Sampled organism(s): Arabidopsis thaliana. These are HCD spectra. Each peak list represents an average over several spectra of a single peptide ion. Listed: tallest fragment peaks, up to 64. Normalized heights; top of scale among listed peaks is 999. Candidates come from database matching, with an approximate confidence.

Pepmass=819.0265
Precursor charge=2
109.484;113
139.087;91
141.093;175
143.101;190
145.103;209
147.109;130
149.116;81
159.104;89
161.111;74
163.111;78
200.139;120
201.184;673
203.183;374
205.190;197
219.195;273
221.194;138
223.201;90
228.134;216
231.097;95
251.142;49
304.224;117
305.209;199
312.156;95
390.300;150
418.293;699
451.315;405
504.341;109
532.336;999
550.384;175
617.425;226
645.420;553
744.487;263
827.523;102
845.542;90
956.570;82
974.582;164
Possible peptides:
1. [iTRAQ8plex]-INIVTEIVK[iTRAQ8plex] [almost certain, 99%]
Bond coverage: 8 of 8
Protein match: ATP synthase subunit delta, chloroplastic (ATPD, Q9SSS9)
Residues: 132-140
Residues the ladder does not order: none
Peaks accounted for: {"b2": 532.336, "b1": 418.293, "b3": 645.420, "y1": 451.315, "b4": 744.487, "a3": 617.425, "internal NI": 228.134, "whole tag": 305.209, "y2": 550.384, "b6": 974.582, "a1": 390.300, "internal NI-28": 200.139, "a2": 504.341, "b5-18": 827.523, "internal TE": 231.097, "b5": 845.542, "b6-18": 956.570}